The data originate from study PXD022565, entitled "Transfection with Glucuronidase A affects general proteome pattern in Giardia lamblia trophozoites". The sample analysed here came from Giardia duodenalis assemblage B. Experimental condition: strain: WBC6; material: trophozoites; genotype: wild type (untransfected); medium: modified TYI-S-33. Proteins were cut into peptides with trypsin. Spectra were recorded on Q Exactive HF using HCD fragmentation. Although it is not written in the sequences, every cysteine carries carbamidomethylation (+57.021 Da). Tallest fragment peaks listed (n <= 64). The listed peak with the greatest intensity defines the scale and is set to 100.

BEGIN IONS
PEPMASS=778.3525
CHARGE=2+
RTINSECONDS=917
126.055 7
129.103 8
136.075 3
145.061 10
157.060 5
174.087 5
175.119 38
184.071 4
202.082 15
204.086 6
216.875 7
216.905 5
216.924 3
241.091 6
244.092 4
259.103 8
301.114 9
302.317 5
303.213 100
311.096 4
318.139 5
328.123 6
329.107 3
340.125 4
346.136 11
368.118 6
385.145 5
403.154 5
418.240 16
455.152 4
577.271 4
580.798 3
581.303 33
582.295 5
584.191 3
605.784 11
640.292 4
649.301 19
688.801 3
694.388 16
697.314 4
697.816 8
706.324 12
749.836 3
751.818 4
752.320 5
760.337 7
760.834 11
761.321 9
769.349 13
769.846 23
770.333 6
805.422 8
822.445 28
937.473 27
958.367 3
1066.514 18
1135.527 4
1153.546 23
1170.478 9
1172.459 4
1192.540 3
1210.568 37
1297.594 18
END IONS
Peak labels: 175.119 -> y1+ +R; 303.213 -> y2+ +K; 418.240 -> y3+ +D; 581.303 -> y4+ +Y; 694.388 -> y5+ +I; 822.445 -> y6+ +Q; 937.473 -> y7+ +D; 1066.514 -> y8+ +E; 1153.546 -> y9+ +S; 577.271 -> y9++; 1210.568 -> y10+ +G; 605.784 -> y10++; 1297.594 -> y11+ +S; 649.301 -> y11++; 706.324 -> y12++ +N; 749.836 -> y13++ +S; 145.061 -> b2+ +GS; 259.103 -> b3+ +N; 346.136 -> b4+ +S; 403.154 -> b5+ +G; 805.422 -> y6-NH3+; 1135.527 -> y9-H2O+; 640.292 -> y11-H2O++; 697.314 -> y12-H2O++; 697.816 -> y12-NH3++; 241.091 -> b3-H2O+; 328.123 -> b4-H2O+; 329.107 -> b4-NH3+; 385.145 -> b5-H2O+; 958.367 -> b10-NH3+; 318.139 -> a4+; 769.349 -> parent-H2O++; 174.087 -> internal-SN-CO; 184.071 -> internal-SN-H2O; 202.082 -> internal-SN; 244.092 -> internal-DQ; 136.075 -> imm Y; 769.846 -> parent-H2O++ isotope
Proposed peptide: GSNSGSEDQIYDKR, probability 99%
Molecular formula: C62H98N20O27
Monoisotopic mass: 1554.6910 Da
Precursor error: -0.4 ppm
Intensity explained: 80%
Protein's organism: Giardia duodenalis
Observed mass: 1554.690 Da